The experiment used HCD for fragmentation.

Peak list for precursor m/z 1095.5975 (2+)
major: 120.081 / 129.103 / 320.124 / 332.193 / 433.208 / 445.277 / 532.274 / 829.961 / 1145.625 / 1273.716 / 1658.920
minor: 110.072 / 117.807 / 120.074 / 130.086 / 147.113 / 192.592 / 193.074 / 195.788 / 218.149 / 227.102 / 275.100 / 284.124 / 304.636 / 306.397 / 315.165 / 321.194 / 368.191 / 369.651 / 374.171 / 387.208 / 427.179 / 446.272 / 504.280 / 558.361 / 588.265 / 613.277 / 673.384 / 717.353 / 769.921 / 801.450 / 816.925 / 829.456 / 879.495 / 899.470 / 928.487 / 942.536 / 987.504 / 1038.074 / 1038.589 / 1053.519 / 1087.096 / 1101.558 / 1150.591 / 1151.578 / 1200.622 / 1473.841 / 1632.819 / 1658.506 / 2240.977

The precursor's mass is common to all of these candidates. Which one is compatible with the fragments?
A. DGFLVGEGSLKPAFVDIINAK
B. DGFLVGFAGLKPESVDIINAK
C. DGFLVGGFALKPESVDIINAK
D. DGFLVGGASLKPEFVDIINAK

Candidate D, DGFLVGGASLKPEFVDIINAK.

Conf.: very high, 99%
Fragment ions: 320.124 (b3+), 1145.625 (y10+), 433.208 (b4+), 1658.920 (y16+), 332.193 (y3+), 120.081 (imm F), 445.277 (y4+), 1273.716 (y11+), 532.274 (b5+), 829.961 (y16++), 129.103 (y1-H2O+), 558.361 (y5+), 588.265 (internal-PEFVD), 218.149 (y2+), 717.353 (b8+), 1473.841 (y13+), 315.165 (y3-NH3+), 1632.819 (b16+), 879.495 (y17++), 1087.096 (parent-NH3++), 374.171 (internal-PEF), 1038.074 (y20++), 899.470 (b10-H2O+), 673.384 (y6+), 130.086 (y1-NH3+), 816.925 (b16++), 147.113 (y1+), 504.280 (a5+), 801.450 (y15++), 227.102 (internal-PE)